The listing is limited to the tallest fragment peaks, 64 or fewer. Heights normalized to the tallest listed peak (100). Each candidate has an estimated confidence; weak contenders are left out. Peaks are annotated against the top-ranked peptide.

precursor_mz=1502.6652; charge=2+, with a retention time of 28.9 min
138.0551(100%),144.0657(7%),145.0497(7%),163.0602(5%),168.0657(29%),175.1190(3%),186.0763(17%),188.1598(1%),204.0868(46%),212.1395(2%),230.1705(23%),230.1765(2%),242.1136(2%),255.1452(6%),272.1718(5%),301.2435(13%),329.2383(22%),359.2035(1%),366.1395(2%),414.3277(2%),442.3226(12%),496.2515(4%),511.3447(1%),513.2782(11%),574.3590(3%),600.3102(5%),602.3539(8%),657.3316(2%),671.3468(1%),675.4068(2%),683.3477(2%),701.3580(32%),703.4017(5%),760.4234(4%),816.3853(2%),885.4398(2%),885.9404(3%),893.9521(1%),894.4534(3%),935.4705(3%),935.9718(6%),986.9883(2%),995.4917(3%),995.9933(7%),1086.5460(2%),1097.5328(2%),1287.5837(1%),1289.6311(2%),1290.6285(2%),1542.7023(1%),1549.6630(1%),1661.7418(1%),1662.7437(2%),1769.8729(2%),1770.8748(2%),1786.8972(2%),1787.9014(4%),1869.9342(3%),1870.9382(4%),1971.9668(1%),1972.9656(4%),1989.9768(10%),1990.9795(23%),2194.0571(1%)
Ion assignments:
175.1190  y1
272.1718  y2
359.2035  y3
513.2782  y5
600.3102  y6
701.3580  y7
816.3853  y8
329.2383  b1
442.3226  b2
602.3539  b3
703.4017  b4
760.4234  b5
1086.5460  b8
255.1452  y2-NH3
496.2515  y5-NH3
683.3477  y7-H2O
301.2435  a1
414.3277  a2
574.3590  a3
675.4068  a4
138.0551  oxonium HexNAc fragment
144.0657  oxonium HexNAc fragment
168.0657  oxonium HexNAc-2H2O
186.0763  oxonium HexNAc-H2O
204.0868  oxonium HexNAc
366.1395  oxonium HexHexNAc
893.9521  Y0++
995.4917  Y1++
1786.8972  Y0
1989.9768  Y1
242.1136  internal SPG
230.1705  cleaved tag
894.4534  Y0++ M+1
995.9933  Y1++ M+1
1787.9014  Y0 M+1
1990.9795  Y1 M+1
Suggested sequence: [TMT6plex]-VIC[Carbamidomethyl]TGPN[Glycan:HexNAc2Hex5]DTSPGSPR selected as M+1
How sure: fairly high
PTMs: a TMT 6/10/11-plex tag on the N-terminus, carbamidomethylation on C3 and an N-glycan of composition HexNAc2Hex5 on N7
Share of listed intensity explained: 86%
Cleavages seen: 12 of 14
Protein match: Glutamate receptor ionotropic, NMDA 1 (Grin1, P35438)
Precursor neutral mass: 3003.316 Da (M+1 peak)
Residues the ladder does not order: P6-N7, P11-G12

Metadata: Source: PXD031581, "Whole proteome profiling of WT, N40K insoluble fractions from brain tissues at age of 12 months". This sample is of Mus musculus origin. Insoluble proteome of hippocampus from 12-month-old wild-type and N40K transgenic mice (splicing-related Alzheimer's disease model) was profiled to find protein changes in insoluble fractions. Samples were TMT-multiplexed and fractionated by basic pH reverse-phase chromatography before LC-MS/MS. Recorded for this sample: run type: fraction series; material: hippocampus; time: 12 months of age; extract: RIPA-insoluble fraction (8 M urea, 2% SDS); tmt mix: wild type and N40K transgenic; fraction: 35. Peptides were produced with trypsin as the protease. Measured on Q Exactive HF (HCD).